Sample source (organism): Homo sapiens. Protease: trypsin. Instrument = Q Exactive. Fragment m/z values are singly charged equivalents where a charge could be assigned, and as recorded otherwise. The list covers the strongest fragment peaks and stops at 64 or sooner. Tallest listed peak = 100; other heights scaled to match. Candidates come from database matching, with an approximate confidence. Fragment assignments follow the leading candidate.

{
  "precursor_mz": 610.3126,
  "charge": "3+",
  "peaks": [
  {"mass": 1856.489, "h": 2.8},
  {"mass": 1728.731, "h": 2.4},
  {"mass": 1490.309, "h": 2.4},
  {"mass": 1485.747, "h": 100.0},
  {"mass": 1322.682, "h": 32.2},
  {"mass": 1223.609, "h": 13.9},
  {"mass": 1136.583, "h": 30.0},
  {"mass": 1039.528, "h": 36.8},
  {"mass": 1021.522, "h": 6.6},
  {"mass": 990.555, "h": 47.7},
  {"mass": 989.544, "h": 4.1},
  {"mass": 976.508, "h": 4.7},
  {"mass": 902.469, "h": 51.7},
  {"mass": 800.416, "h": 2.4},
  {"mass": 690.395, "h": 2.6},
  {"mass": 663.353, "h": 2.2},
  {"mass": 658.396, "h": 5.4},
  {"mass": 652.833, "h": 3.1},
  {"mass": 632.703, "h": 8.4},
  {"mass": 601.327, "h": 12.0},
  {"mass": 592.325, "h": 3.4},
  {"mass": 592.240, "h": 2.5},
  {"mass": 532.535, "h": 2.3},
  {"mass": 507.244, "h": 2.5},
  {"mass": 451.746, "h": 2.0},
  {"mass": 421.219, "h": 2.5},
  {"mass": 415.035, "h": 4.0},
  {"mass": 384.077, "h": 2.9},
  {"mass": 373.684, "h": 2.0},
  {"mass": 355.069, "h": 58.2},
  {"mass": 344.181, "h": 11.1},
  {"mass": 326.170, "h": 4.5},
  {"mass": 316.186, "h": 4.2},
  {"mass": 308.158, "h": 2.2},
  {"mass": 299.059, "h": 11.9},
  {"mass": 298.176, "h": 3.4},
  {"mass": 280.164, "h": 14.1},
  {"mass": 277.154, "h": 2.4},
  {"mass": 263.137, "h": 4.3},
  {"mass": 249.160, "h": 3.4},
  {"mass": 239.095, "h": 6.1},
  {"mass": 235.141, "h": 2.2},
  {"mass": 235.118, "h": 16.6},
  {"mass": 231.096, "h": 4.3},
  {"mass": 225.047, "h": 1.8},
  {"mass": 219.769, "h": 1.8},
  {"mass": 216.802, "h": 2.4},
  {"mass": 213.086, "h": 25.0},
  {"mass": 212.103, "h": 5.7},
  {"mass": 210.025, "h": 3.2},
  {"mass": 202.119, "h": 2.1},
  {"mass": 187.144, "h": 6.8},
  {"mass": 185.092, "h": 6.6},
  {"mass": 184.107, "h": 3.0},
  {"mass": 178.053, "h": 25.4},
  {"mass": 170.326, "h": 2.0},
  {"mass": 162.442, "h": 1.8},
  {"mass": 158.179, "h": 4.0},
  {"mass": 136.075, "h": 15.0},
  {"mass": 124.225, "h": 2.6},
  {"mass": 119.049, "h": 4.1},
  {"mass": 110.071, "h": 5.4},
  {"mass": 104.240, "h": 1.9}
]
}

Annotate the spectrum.
y6 (690.395), y8 (902.469), y9 (1039.528), y10 (1136.583), y11 (1223.609), y12 (1322.682), y13 (1485.747), b2 (231.096), b3 (344.181), b4 (507.244), y9-18 (1021.522), y12-18^2 (652.833), b2-18 (213.086), b3-18 (326.170), a3 (316.186), internal SP (185.092), internal PH (235.118), internal YV-28 (235.141), internal LY-28 (249.160), internal YV (263.137), internal LY (277.154), internal PSL-18 (280.164), internal PSL (298.176), internal VSPH (421.219), imm(H) (110.071), imm(Y) (136.075)

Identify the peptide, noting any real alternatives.
  [Acetyl]-STLYVSPHPDAFPSLR | 99%